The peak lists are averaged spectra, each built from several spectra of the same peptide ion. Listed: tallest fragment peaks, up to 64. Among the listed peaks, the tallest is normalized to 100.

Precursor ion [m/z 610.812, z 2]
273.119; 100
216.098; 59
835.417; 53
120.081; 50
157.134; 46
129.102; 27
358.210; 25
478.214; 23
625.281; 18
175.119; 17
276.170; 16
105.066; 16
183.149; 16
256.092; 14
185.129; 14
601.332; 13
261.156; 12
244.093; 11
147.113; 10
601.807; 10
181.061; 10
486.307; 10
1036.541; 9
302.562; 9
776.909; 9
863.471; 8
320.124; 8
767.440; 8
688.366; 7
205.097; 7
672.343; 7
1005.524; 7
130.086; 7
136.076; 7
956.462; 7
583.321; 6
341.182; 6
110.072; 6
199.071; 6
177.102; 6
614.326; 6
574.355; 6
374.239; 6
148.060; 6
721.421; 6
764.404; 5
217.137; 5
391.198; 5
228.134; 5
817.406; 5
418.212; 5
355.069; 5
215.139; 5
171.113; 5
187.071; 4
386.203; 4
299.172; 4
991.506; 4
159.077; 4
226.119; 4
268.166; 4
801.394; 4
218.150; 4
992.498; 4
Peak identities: 148.060 y1 +E | 478.214 y4 +KDS | 625.281 y5 +F | 835.417 y7 +PL | 418.212 y7²⁺ | 1005.524 y9 +GL | 216.098 b2 +SQ | 273.119 b3 +G | 386.203 b4 +L | 817.406 y7-H2O | 199.071 b2-NH3 | 256.092 b3-NH3 | 358.210 a4 | 601.807 prec-H2O²⁺ | 171.113 internal-GL | 261.156 internal-LF | 268.166 internal-GLP | 276.170 internal-FK | 299.172 internal-QGL | 391.198 internal-FKD | 486.307 internal-PLFK | 601.332 internal-PLFKD | 688.366 internal-PLFKDS | 120.081 Imm-F
Leading candidate: SQGLPLFKDSE
Confidence: very high, 99%
Lower-ranked matches: none
Molecular formula: C54H85N13O19 | Theoretical neutral mass: 1219.6085 Da | Cleavages seen: 6 of 10 | Order taken from the database: S1-Q2, P5-L6, K8-S10

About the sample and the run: Source species: Escherichia coli. Dissociation method: HCD.